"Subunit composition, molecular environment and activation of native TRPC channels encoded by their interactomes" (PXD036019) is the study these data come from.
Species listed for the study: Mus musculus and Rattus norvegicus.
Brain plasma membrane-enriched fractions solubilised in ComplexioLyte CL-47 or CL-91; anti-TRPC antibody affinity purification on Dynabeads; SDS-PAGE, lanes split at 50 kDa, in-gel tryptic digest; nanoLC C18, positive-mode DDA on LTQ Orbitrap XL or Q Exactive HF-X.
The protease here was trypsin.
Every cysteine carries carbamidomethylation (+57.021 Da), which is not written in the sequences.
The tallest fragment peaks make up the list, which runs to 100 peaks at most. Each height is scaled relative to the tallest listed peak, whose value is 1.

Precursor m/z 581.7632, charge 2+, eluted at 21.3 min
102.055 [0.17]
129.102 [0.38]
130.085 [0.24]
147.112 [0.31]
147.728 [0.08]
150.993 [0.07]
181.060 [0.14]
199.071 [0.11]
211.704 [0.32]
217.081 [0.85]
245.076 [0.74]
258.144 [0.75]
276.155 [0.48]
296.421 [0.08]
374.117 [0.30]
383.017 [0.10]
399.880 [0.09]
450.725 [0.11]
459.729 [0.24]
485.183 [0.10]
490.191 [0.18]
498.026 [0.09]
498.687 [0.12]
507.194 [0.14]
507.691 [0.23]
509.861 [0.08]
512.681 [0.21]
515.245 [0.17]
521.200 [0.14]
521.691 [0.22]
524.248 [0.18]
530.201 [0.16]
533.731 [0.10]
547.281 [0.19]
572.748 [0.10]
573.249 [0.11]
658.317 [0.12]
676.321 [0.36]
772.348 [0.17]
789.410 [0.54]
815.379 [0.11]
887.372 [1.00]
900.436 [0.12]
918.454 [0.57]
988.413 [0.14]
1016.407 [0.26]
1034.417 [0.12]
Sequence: DEELERDEK (confidence 99%)
Modified residues: none; Molecular formula: C46H75N13O22; Share of listed intensity explained: 74%; Stretches of unproven order: none
Peak assignments: 102.06 Imm-E, 129.10 y1-H2O, 130.09 y1-NH3, 147.11 y1, 217.08 a2, 245.08 b2, 258.14 y2-H2O, 276.16 y2, 374.12 b3, 450.73 y7-H2O(2+), 459.73 y7(2+), 515.25 y8-H2O(2+), 524.25 y8(2+), 547.28 y4, 572.75 prec-H2O(2+), 573.25 prec-NH3(2+), 658.32 y5-H2O, 676.32 y5, 772.35 b6, 789.41 y6, 887.37 b7, 900.44 y7-H2O, 918.45 y7, 988.41 a8, 1016.41 b8